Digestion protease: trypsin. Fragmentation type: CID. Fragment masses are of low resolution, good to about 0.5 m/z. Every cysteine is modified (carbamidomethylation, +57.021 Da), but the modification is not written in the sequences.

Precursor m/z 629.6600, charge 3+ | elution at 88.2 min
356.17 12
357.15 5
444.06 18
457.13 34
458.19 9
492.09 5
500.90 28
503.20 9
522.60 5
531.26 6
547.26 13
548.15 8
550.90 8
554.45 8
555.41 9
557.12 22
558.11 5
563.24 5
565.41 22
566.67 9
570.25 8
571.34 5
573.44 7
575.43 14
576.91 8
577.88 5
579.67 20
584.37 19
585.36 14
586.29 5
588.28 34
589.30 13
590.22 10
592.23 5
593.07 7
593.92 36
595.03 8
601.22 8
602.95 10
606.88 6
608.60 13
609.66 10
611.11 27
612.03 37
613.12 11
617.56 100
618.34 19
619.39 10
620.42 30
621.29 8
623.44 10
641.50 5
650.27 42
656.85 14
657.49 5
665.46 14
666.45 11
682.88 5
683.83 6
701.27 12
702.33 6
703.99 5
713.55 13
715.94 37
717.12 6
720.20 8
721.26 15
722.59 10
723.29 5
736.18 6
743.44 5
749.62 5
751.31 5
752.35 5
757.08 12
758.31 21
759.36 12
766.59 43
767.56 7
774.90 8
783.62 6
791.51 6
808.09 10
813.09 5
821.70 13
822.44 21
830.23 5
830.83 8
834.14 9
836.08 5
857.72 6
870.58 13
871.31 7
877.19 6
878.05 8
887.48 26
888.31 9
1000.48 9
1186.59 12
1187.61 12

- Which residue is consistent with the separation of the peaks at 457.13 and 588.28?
  Delta = 131.15; match: methionine (M) (residue mass 131.04).

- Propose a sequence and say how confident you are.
  IINDNFGIIEGLMTTVH
Match probability: 99%

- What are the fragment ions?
  356.17 = y3, 457.13 = y4, 458.19 = y4 13C, 500.90 = y9(2+) or b9(2+), 565.41 = b10(2+), 588.28 = y5, 589.30 = y5 13C, 593.92 = b11(2+), 650.27 = b12(2+), 701.27 = y6, 702.33 = y6 13C, 715.94 = b13(2+), 758.31 = y7, 759.36 = y7 13C, 766.59 = b14(2+), 808.09 = b15-H2O(2+), 830.83 = y15(2+), 887.48 = y8 or b8, 1000.48 = y9 or b9, 1186.59 = b11